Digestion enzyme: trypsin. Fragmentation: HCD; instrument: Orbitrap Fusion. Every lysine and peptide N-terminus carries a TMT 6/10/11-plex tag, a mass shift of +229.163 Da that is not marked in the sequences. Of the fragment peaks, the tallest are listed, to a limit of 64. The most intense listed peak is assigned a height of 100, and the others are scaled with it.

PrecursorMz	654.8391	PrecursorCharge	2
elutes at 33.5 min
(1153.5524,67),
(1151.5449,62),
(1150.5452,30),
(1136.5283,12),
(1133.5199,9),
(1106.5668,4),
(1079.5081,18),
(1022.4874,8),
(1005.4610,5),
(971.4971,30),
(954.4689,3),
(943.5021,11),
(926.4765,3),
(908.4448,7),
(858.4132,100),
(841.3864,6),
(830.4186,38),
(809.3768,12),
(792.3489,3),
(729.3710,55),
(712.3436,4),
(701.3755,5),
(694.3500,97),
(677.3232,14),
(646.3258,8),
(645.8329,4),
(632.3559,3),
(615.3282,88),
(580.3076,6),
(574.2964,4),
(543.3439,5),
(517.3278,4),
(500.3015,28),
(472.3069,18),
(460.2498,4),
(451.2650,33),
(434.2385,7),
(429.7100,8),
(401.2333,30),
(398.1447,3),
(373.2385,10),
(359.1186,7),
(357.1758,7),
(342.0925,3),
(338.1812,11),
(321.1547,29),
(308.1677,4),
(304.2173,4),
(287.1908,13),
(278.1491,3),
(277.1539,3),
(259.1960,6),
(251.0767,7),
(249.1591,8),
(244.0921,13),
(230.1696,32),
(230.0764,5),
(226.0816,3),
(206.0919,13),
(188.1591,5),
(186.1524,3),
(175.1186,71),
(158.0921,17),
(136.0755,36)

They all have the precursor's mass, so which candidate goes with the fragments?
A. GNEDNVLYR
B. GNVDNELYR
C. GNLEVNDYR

B
A count of matched b and y ions gives 9 for A, 15 for B and 7 for C.

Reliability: confident
Assigned peaks:
- Imm-Y, 136.0755
- y1-17, 158.0921
- y1, 175.1186
- internal NE-18, 226.0816
- internal DN, 230.0764
- tag ion, 230.1696
- internal NE, 244.0921
- internal LY-28, 249.1591
- a1, 259.1960
- internal LY, 277.1539
- b1, 287.1908
- y2-17, 321.1547
- y2, 338.1812
- internal NEL, 357.1758
- internal DNE, 359.1186
- a2, 373.2385
- b2, 401.2333
- y3-17, 434.2385
- y3, 451.2650
- a3, 472.3069
- b3, 500.3015
- y4, 580.3076
- b4, 615.3282
- prec-18^2, 645.8329
- prec-17^2, 646.3258
- y5-17, 677.3232
- y5, 694.3500
- a5, 701.3755
- b5-17, 712.3436
- b5, 729.3710
- y6-17, 792.3489
- y6, 809.3768
- a6, 830.4186
- b6-17, 841.3864
- b6, 858.4132
- y7, 908.4448
- a7, 943.5021
- b7-17, 954.4689
- b7, 971.4971
- y8-17, 1005.4610
- y8, 1022.4874